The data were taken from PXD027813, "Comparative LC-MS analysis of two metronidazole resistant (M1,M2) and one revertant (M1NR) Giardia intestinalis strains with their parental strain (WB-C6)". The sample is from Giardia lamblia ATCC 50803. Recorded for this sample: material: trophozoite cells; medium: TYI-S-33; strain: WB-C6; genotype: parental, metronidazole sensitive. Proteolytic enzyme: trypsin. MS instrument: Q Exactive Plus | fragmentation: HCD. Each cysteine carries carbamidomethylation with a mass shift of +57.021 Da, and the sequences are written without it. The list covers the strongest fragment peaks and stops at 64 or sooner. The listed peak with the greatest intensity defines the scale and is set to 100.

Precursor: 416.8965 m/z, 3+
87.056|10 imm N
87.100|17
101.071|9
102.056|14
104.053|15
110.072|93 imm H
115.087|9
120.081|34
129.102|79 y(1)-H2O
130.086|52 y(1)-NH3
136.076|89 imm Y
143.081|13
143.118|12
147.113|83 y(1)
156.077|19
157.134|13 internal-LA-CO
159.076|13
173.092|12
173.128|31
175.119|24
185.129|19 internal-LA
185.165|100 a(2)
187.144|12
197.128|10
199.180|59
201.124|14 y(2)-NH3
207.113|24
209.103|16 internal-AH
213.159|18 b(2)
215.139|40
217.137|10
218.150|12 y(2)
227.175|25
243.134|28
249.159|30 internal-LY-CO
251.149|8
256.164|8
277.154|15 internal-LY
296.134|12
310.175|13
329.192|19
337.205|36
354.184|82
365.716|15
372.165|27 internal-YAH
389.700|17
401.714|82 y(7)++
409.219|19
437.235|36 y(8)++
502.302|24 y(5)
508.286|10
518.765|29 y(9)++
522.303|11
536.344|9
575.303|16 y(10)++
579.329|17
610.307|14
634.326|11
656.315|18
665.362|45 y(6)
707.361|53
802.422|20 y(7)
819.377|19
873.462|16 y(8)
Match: VLYAHYGNLAK, 0.99
Molecular formula: C59H89N15O15
Backbone bonds with an ion: 8 of 10
Order not shown by the fragments: G7-L9